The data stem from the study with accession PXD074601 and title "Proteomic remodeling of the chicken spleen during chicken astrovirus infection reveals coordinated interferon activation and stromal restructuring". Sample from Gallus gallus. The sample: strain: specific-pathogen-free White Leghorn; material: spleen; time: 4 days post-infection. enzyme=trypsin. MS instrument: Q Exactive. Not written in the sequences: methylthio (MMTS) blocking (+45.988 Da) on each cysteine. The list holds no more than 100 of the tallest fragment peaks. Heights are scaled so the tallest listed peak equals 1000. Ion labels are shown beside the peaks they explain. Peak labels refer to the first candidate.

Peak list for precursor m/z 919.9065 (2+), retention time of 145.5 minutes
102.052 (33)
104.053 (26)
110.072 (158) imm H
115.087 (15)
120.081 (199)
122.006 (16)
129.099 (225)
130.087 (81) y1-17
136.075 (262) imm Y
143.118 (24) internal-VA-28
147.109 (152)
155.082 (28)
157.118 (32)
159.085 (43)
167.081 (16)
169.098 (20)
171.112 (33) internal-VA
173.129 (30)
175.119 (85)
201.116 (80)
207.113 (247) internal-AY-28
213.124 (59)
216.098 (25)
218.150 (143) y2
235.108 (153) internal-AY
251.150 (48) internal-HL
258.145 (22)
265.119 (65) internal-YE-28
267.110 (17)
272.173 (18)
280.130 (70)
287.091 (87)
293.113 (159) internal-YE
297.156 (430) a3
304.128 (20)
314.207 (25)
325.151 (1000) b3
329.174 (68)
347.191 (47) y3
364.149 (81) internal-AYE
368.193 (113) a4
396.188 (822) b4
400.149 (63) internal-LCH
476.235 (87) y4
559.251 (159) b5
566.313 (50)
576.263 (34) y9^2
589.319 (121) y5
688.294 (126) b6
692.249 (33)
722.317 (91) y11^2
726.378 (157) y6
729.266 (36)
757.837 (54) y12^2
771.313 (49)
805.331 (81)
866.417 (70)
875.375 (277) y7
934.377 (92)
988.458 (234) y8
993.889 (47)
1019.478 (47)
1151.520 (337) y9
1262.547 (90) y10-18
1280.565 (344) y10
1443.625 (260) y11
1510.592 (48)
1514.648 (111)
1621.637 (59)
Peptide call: (pyro)-QNVAYEYLCHLEEAK [firm, 99%]
Precursor mass error: -1.7 ppm
Matched intensity: 75%
Backbone bonds with an ion: 11 of 14
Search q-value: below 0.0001
Taxon: Gallus gallus
Observed mass: 1837.798 Da